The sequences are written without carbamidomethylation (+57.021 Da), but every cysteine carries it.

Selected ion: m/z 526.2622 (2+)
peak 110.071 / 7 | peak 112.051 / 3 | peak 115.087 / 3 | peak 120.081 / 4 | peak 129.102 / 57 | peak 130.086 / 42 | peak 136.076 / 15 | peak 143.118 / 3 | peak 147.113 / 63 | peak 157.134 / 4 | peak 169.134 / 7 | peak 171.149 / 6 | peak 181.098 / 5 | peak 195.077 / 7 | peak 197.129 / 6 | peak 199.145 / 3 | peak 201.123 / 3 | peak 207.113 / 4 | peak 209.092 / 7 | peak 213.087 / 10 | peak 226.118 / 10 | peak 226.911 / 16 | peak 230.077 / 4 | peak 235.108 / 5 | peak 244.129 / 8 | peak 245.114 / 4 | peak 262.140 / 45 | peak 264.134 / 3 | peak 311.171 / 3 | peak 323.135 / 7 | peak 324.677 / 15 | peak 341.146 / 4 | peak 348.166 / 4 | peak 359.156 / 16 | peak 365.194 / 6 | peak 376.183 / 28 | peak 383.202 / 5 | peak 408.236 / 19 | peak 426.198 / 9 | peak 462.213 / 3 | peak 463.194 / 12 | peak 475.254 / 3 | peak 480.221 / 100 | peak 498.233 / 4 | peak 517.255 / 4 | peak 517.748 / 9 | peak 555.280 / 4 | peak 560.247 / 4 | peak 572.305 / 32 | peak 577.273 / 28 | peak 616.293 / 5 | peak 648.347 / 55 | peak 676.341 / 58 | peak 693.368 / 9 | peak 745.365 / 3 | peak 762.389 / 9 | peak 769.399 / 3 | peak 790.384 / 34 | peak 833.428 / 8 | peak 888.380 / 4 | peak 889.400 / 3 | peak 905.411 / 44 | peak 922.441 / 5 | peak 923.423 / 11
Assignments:
129.102 y1-H2O
130.086 y1-NH3
147.113 y1
169.134 PV-CO internal
181.098 a2
197.129 PV internal
209.092 b2
213.087 DP internal
230.077 ND internal
244.129 y2-H2O
245.114 y2-NH3
262.140 y2
311.171 PVN internal
348.166 b3-NH3
359.156 y3-NH3
365.194 b3
376.183 y3
426.198 DPVN internal
462.213 b4-H2O
463.194 b4-NH3
475.254 y4
480.221 b4
517.255 precursor-H2O^2+
517.748 precursor-NH3^2+
555.280 y5-NH3
560.247 b5-NH3
572.305 y5
577.273 b5
648.347 a6
676.341 b6
762.389 a7
790.384 b7
888.380 b8-NH3
905.411 b8
Plausible peptides: {"[-17.0265]-QPRDPVNDK": 0.99}
Modifications: cyclisation to pyroglutamate on the N-terminus | Intensity explained: 79% | Precursor neutral mass: 1050.510 Da

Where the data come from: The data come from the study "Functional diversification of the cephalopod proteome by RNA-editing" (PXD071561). In terms of species, the sample is from Doryteuthis pealeii. The digesting enzyme was trypsin. Acquisition details: instrument Orbitrap Exploris 480, fragmentation HCD.